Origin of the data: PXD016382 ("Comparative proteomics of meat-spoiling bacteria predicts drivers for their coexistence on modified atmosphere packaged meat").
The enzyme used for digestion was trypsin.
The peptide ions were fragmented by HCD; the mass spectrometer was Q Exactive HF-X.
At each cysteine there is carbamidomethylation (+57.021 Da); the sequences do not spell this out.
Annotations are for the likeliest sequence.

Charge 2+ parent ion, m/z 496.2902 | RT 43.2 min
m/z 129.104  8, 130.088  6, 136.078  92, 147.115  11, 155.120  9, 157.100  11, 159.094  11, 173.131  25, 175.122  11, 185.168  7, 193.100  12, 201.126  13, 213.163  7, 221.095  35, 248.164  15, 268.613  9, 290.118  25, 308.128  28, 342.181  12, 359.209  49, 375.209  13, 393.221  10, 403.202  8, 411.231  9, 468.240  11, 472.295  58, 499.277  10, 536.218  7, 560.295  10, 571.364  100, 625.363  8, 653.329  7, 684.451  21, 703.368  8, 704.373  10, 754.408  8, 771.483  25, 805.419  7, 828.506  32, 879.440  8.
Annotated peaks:
  175.122 y1
  359.209 y3
  472.295 y4
  571.364 y5
  684.451 y6
  771.483 y7
  828.506 y8
  221.095 b2
  308.128 b3
  342.181 y3-NH3
  290.118 b3-H2O
  403.202 b4-H2O
  193.100 a2
  173.131 SI-CO internal
  185.168 IV-CO internal
  201.126 SI internal
  213.163 IV internal
  136.078 imm(Y)
Assignment: YGSIVLPSR (99%)
Modifications: none; Molecular formula: C45H74N12O13; Calculated monoisotopic mass: 990.5498 Da; Mass error: +16.1 ppm; Backbone bonds with an ion: 7 of 8; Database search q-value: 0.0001; Precursor neutral mass: 990.566 Da; Residues whose order the peaks leave open: P7-S8